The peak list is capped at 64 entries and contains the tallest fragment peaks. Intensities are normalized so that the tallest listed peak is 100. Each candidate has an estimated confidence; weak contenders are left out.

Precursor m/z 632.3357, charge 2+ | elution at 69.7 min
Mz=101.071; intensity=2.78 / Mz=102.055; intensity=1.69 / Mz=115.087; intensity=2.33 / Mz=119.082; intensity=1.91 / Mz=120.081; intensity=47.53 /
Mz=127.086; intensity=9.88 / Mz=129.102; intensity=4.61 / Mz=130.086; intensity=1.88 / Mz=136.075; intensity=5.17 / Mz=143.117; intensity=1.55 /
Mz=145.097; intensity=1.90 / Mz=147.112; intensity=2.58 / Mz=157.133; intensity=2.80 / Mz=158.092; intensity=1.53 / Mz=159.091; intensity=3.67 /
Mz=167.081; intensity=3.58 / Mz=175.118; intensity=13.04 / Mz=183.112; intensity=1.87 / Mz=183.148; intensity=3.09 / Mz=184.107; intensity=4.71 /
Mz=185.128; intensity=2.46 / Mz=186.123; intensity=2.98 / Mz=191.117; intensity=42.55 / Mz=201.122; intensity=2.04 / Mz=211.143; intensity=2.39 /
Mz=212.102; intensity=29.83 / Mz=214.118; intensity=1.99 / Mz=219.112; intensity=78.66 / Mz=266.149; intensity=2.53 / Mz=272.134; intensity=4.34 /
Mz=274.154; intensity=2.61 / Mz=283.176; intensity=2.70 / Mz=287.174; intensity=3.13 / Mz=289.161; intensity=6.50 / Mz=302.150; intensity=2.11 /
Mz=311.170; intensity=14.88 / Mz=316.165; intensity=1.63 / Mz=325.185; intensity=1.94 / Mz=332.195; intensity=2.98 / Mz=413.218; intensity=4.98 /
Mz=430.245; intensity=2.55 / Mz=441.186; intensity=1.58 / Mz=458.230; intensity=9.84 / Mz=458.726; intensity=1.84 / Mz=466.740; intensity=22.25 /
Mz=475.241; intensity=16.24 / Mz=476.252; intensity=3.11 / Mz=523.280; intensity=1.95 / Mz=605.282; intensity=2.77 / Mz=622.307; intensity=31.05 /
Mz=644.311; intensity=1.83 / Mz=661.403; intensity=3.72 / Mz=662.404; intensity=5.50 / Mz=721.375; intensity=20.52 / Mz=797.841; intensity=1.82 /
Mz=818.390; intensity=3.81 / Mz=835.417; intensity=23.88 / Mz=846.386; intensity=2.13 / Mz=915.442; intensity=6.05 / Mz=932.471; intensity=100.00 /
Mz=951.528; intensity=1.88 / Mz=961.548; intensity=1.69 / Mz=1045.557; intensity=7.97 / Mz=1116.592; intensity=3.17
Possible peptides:
* FALPNVFWNR: 99%
PTMs: none
Calculated mass: 1262.6560 Da
Share of listed intensity explained: 85%
Source protein: TPM domain-containing protein (PTTT1_LOCUS27558, A0A8J9T7L0)
Protein positions: 186-195
Taxon: Phaeodactylum tricornutum
Ion assignments: 120.08 (imm F), 157.13 (int(AL-CO)), 158.09 (y1-NH3), 159.09 (imm W), 175.12 (y1), 183.15 (int(LP-CO)), 184.11 (int(PN-CO)), 185.13 (int(AL)), 186.12 (int(NV-CO)), 191.12 (a2), 211.14 (int(LP)), 212.10 (int(PN)), 214.12 (int(NV)), 219.11 (b2), 272.13 (y2-NH3), 289.16 (y2), 311.17 (int(PNV)), 325.19 (int(LPN)), 332.20 (b3), 458.23 (y7-NH3^2), 466.74 (y7^2), 475.24 (y3), 523.28 (y8^2), 605.28 (y4-NH3), 622.31 (y4), 721.38 (y5), 818.39 (y6-NH3), 835.42 (y6), 915.44 (y7-NH3), 932.47 (y7), 1045.56 (y8), 1116.59 (y9)

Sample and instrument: Sample: Phaeodactylum tricornutum. The digesting enzyme was trypsin. The instrument in this experiment was Q Exactive Plus.